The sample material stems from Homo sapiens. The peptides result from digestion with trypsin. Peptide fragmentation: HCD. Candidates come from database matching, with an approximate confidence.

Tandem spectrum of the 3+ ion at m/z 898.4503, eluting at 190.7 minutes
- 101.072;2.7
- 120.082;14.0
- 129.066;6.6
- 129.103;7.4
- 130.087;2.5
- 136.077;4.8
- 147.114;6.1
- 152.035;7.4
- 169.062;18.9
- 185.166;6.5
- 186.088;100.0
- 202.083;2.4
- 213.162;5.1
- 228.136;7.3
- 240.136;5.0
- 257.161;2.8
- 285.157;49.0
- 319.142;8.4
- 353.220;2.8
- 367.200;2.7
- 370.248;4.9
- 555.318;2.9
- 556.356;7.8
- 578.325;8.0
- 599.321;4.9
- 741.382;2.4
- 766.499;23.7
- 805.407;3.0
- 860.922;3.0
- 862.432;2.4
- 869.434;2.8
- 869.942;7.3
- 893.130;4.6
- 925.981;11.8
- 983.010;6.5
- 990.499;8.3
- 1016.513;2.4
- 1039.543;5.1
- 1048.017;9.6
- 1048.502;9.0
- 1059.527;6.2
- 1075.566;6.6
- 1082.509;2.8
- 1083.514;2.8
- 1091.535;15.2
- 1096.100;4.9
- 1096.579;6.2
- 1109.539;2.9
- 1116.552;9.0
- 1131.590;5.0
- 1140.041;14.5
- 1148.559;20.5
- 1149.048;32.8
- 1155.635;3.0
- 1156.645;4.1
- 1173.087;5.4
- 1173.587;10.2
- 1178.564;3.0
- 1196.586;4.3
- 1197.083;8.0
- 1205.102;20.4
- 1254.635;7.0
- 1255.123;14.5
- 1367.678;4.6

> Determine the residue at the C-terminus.
The residue is lysine (K).

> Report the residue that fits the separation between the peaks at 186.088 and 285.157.
Measured gap 99.069 versus residue mass 99.068: a match to valine (V).

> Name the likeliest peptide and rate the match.
GQVLNSDELQELYEGLRLNNM(ox)NK [0.99]

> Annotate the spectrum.
147.114 y1; 1075.566 y9; 1367.678 y11; 805.407 y13(2+); 869.434 y14(2+); 925.981 y15(2+); 990.499 y16(2+); 1048.017 y17(2+); 1091.535 y18(2+); 1148.559 y19(2+); 1205.102 y20(2+); 1254.635 y21(2+); 186.088 b2; 285.157 b3; 599.321 b6; 129.103 y1-H2O; 130.087 y1-NH3; 860.922 y14-NH3(2+); 1059.527 y18-CH4SO(2+); 1082.509 y18-H2O(2+); 1116.552 y19-CH4SO(2+); 1140.041 y19-NH3(2+); 1196.586 y20-NH3(2+); 169.062 b2-NH3; 257.161 a3; 185.166 int. VL-CO; 202.083 int. NS; 213.162 int. VL; 228.136 int. QV; 101.072 Imm-Q; 136.077 Imm-Y; 1197.083 y20-NH3(2+) 13C